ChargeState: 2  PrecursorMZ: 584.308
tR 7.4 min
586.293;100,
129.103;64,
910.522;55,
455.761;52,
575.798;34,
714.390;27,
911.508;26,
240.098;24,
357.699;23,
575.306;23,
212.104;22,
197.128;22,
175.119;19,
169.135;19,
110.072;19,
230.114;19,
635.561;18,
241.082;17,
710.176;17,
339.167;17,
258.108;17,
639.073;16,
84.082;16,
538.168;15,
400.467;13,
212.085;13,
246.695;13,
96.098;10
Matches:
#1 QEPVKPEQGR [0.90]
PTMs: none
Chemical formula: C49H82N16O17
Calculated monoisotopic mass: 1166.6044 Da
Explained intensity: 56%
Neutral mass: 1166.601 Da
Order not shown by the fragments: Q1-E2, P3-V4, P6-G9
Interpreted peaks:
imm(K-NH3): 84.082
int PV-CO: 169.135
y1: 175.119
int PV: 197.128
a2: 230.114
b2-H2O: 240.098
b2-NH3: 241.082
b2: 258.108
y6++: 357.699
y8++: 455.761
prec-H2O++: 575.306
prec-NH3++: 575.798
y5: 586.293
y6: 714.390

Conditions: Peptides were produced with trypsin as the protease. Fragmentation method: HCD.